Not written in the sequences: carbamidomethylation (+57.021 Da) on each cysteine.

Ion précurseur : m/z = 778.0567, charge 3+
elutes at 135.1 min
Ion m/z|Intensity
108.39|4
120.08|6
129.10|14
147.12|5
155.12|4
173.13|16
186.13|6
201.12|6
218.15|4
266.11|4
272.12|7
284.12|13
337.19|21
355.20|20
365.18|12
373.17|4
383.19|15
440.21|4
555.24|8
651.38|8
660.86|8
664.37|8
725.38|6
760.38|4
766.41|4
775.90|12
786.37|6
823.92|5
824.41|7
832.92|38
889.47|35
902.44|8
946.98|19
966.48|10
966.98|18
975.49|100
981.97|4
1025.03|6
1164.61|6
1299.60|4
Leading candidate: [-17.0265]-QATVGDINTERPGMLDFTGKAK
Conf.: confident, 99%
Mods: cyclisation to pyroglutamate on the N-terminus; Formula: C100H162N28O34S; Calculated mass: 2331.1529 Da; Mass error: -2.0 ppm; Intensity explained: 80%; Bonds covered: 13 of 21; Organism: Homo sapiens; Order not fixed by the main ion series: Q1-T3, P12-L15, F17-K20
Fragment matches:
975.49  y18^2+
832.92  y15^2+
889.47  y16^2+
355.20  a4
946.98  y17^2+
966.98  y18-NH3^2+
383.19  b4
284.12  b3
365.18  b4-H2O
775.90  y14^2+
966.48  y18-H2O^2+
651.38  y6
660.86  y12^2+
555.24  b6
272.12  internal-VGD
824.41  y15-NH3^2+
725.38  y13^2+
1025.03  y19^2+
1164.61  y11
201.12  y2-NH3
120.08  immonium F
823.92  y15-H2O^2+
147.12  y1
218.15  y2
440.21  b5
266.11  b3-H2O
766.41  y7
373.17  internal-TVGD

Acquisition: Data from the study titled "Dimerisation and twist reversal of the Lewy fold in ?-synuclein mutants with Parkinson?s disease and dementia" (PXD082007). The specimen is from Homo sapiens. Digested with trypsin. The method of fragmentation was HCD.